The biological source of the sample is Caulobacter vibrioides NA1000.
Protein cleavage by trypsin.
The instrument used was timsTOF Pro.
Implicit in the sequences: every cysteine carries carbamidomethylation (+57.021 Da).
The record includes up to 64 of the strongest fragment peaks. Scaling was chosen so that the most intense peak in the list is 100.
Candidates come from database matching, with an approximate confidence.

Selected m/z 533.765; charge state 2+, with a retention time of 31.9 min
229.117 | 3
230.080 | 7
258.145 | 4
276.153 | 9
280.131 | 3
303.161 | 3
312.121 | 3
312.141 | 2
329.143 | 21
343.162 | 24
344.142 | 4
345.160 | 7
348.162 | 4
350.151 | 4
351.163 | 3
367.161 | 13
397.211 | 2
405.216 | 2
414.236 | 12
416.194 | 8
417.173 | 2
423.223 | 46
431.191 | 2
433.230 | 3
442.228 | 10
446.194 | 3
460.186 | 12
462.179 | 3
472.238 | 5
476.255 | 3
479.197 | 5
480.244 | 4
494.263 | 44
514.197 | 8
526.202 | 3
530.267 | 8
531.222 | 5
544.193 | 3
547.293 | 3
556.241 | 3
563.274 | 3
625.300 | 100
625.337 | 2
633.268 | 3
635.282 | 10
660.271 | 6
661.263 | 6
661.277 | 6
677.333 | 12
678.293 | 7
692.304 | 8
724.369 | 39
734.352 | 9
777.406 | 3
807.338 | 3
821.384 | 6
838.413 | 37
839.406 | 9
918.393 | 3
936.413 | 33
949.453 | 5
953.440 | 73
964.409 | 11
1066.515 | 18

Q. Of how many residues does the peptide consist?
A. Residue count: 9.

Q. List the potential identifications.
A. IDNVMAFEK [secure]

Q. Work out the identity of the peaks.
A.
  229.117 b2
  258.145 y2-H2O
  276.153 y2
  329.143 int(DNV)
  343.162 b3
  345.160 int(NVM)
  350.151 int(MAF)
  405.216 y3-H2O
  414.236 a4
  416.194 int(NVMA)
  423.223 y3
  442.228 b4
  460.186 int(DNVM)
  476.255 y4-H2O
  479.197 int(MAFE)
  494.263 y4
  556.241 b5-NH3
  625.300 y5
  724.369 y6
  821.384 y7-NH3
  838.413 y7
  936.413 y8-NH3
  953.440 y8

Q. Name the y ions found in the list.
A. y2, y3, y4, y5, y6, y7 and y8.